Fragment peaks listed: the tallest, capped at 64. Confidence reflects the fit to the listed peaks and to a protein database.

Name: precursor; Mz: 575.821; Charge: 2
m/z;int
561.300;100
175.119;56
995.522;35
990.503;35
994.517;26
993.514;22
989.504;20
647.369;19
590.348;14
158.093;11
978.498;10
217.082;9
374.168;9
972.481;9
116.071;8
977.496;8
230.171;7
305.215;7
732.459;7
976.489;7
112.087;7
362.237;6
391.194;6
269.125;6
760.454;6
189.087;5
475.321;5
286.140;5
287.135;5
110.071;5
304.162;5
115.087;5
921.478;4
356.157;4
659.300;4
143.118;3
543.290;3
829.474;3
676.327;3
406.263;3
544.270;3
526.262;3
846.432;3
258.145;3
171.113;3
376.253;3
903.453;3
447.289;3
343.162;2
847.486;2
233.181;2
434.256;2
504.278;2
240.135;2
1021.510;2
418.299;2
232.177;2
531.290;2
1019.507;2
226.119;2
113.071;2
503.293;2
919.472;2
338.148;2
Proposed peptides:
1) [+304.2071]-GLDGLSER (99%)
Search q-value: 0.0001
Cleavage: one end was not made by the enzyme
Assignments: 112.087 is imm. R-NH3; 143.118 is internal-GL-CO; 158.093 is y1-NH3+; 171.113 is internal-GL; 175.119 is y1+; 189.087 is internal-SE-CO; 217.082 is internal-SE; 240.135 is internal-GLS-H2O; 258.145 is internal-GLS; 286.140 is internal-LDG; 287.135 is y2-NH3+; 304.162 is y2+; 305.215 is whole tag; 362.237 is b1+; 374.168 is y3-NH3+; 391.194 is y3+; 475.321 is b2+; 504.278 is y4+; 543.290 is y5-H2O+; 544.270 is y5-NH3+; 561.300 is y5+; 590.348 is b3+; 647.369 is b4+; 659.300 is y6-NH3+; 676.327 is y6+; 732.459 is a5+; 760.454 is b5+; 829.474 is b6-H2O+; 847.486 is b6+

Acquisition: Organism(s): Homo sapiens. Conditions of this sample: strain: LNCaP; material: nuclear lysate. Proteins were proteolysed with trypsin. Note that the data were acquired on Orbitrap Exploris 480 with HCD fragmentation.